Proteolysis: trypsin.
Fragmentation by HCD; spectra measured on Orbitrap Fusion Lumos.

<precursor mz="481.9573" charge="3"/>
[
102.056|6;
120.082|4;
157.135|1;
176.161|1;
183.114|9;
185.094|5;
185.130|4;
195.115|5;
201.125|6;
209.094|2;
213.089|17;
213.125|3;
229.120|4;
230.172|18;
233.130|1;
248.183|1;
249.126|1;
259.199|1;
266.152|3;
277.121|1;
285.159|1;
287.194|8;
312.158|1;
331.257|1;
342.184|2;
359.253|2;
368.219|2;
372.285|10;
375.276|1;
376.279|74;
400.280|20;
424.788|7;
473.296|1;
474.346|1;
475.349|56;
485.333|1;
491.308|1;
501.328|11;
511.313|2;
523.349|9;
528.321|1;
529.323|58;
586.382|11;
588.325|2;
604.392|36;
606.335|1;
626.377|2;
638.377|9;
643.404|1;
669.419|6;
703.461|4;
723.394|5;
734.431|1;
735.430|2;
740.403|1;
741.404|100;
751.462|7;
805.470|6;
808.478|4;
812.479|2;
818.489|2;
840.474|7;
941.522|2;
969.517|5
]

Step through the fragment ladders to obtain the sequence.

Precursor m/z = 481.9573, charge = 3+, neutral mass = 1442.850 Da.

y series from the C-terminal end, starting value H2O + H+ (19.018):
y1 376.279: +357.261 = K(+229.16)
y2 475.349: +99.070 = V
y3 604.392: +129.043 = E
y4 703.461: +99.069 = V
y5 818.489: +115.028 = D
What is left from the last y ion to MH+: 625.37 = unidentified residues

b-ion series, N-terminus onward, starting at 1.007 (a proton):
b1 287.194: +286.187 = G with the terminal +229.16
b2 400.280: +113.086 = L/I
b3 529.323: +129.043 = E
b4 626.377: +97.054 = P
b5 741.404: +115.027 = D
b6 840.474: +99.070 = V
b7 969.517: +129.043 = E
Delta (MH+ - H2O - last b): 456.33 = a gap, perhaps K(+229.16) + V

matched_peptide = (+229.16)-GIEPDVEVK(+229.16); calculated_mass = 1442.839 Da. Note that the steps do not separate L from I.

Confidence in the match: very high, 99%
Identified fragments: 741.404 b(5), 376.279 y(1), 529.323 b(3), 475.349 y(2), 604.392 y(3), 400.280 b(2), 230.172 whole tag, 213.089 int(PD), 586.382 y(3)-H2O, 501.328 a(3), 372.285 a(2), 287.194 b(1), 840.474 b(6), 102.056 E immonium, 201.125 int(VE-CO), 723.394 b(5)-H2O, 969.517 b(7), 185.094 int(PD-CO), 703.461 y(4), 229.120 int(VE), 812.479 a(6), 626.377 b(4), 941.522 a(7), 511.313 b(3)-H2O, 818.489 y(5), 359.253 y(1)-NH3, 312.158 int(PDV), 259.199 a(1)